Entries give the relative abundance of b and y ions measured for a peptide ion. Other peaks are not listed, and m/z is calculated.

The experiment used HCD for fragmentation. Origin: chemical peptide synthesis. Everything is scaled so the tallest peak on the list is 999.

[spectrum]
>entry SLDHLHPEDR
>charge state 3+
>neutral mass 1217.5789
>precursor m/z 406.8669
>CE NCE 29
- Mz 175.119 | y 439 | ann y1
- Mz 201.123 | y 117 | ann b2
- Mz 258.624 | y 615 | ann y4 2+
- Mz 290.146 | y 164 | ann y2
- Mz 327.154 | y 54 | ann y5 2+
- Mz 383.696 | y 19 | ann y6 2+
- Mz 419.188 | y 222 | ann y3
- Mz 452.225 | y 198 | ann y7 2+
- Mz 453.209 | y 92 | ann b4
- Mz 509.739 | y 416 | ann y8 2+
- Mz 516.241 | y 999 | ann y4
- Mz 566.281 | y 171 | ann y9 2+
- Mz 566.293 | y 171 | ann b5
- Mz 653.300 | y 548 | ann y5
- Mz 703.352 | y 19 | ann b6
- Mz 766.384 | y 247 | ann y6

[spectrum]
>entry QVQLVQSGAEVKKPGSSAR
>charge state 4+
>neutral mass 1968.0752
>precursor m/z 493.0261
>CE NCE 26
- Mz 175.119 | y 7 | ann y1
- Mz 228.134 | y 188 | ann b2
- Mz 287.651 | y 72 | ann y6 2+
- Mz 310.522 | y 13 | ann y9 3+
- Mz 333.188 | y 6 | ann y3
- Mz 351.698 | y 33 | ann y7 2+
- Mz 353.537 | y 20 | ann y10 3+
- Mz 356.193 | y 50 | ann b3
- Mz 377.216 | y 44 | ann y11 3+
- Mz 396.223 | y 64 | ann y12 3+
- Mz 415.746 | y 39 | ann y8 2+
- Mz 425.233 | y 254 | ann y13 3+
- Mz 465.280 | y 115 | ann y9 2+
- Mz 467.920 | y 412 | ann y14 3+
- Mz 469.277 | y 124 | ann b4
- Mz 477.242 | y 25 | ann y5
- Mz 500.942 | y 509 | ann y15 3+
- Mz 529.801 | y 135 | ann y10 2+
- Mz 538.637 | y 334 | ann y16 3+
- Mz 565.320 | y 111 | ann y11 2+
- Mz 568.345 | y 76 | ann b5
- Mz 574.294 | y 212 | ann y6
- Mz 575.316 | y 295 | ann b17 3+
- Mz 581.323 | y 165 | ann y17 3+
- Mz 593.831 | y 317 | ann y12 2+
- Mz 614.346 | y 25 | ann y18 3+
- Mz 637.347 | y 999 | ann y13 2+
- Mz 696.404 | y 15 | ann b6
- Mz 701.376 | y 509 | ann y14 2+
- Mz 702.389 | y 140 | ann y7
- Mz 750.910 | y 134 | ann y15 2+
- Mz 807.452 | y 35 | ann y16 2+
- Mz 830.484 | y 20 | ann y8
- Mz 840.457 | y 8 | ann b8
- Mz 911.495 | y 5 | ann b9
- Mz 929.553 | y 10 | ann y9

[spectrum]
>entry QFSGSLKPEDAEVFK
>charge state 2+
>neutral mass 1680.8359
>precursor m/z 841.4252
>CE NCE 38
- Mz 147.113 | y 645 | ann y1
- Mz 276.134 | y 239 | ann b2
- Mz 294.181 | y 999 | ann y2
- Mz 363.166 | y 115 | ann b3
- Mz 393.250 | y 259 | ann y3
- Mz 420.188 | y 39 | ann b4
- Mz 507.220 | y 47 | ann b5
- Mz 522.292 | y 82 | ann y4
- Mz 593.329 | y 226 | ann y5
- Mz 620.304 | y 67 | ann b6
- Mz 708.356 | y 103 | ann y6
- Mz 748.399 | y 33 | ann b7
- Mz 837.399 | y 65 | ann y7
- Mz 934.452 | y 736 | ann y8
- Mz 1062.547 | y 160 | ann y9
- Mz 1175.631 | y 53 | ann y10
- Mz 1289.601 | y 56 | ann b12
- Mz 1406.716 | y 81 | ann y13

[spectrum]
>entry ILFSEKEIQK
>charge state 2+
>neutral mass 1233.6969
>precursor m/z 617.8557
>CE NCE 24
- Mz 147.113 | y 143 | ann y1
- Mz 227.175 | y 450 | ann b2
- Mz 275.171 | y 42 | ann y2
- Mz 374.244 | y 75 | ann b3
- Mz 388.255 | y 75 | ann y3
- Mz 431.237 | y 40 | ann y7 2+
- Mz 504.772 | y 999 | ann y8 2+
- Mz 517.298 | y 65 | ann y4
- Mz 544.803 | y 14 | ann b9 2+
- Mz 561.314 | y 421 | ann y9 2+
- Mz 590.318 | y 38 | ann b5
- Mz 645.393 | y 103 | ann y5
- Mz 774.436 | y 64 | ann y6
- Mz 847.456 | y 88 | ann b7
- Mz 861.468 | y 354 | ann y7
- Mz 960.540 | y 105 | ann b8
- Mz 1008.536 | y 738 | ann y8
- Mz 1088.599 | y 137 | ann b9
- Mz 1121.620 | y 37 | ann y9

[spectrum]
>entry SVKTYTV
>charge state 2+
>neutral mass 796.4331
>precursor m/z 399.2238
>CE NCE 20
- Mz 118.086 | y 521 | ann y1
- Mz 187.108 | y 354 | ann b2
- Mz 219.134 | y 237 | ann y2
- Mz 290.160 | y 3 | ann b5 2+
- Mz 315.203 | y 21 | ann b3
- Mz 340.684 | y 139 | ann b6 2+
- Mz 355.708 | y 14 | ann y6 2+
- Mz 382.197 | y 15 | ann y3
- Mz 416.250 | y 43 | ann b4
- Mz 483.245 | y 15 | ann y4
- Mz 579.314 | y 191 | ann b5
- Mz 611.340 | y 999 | ann y5
- Mz 680.361 | y 436 | ann b6
- Mz 710.408 | y 31 | ann y6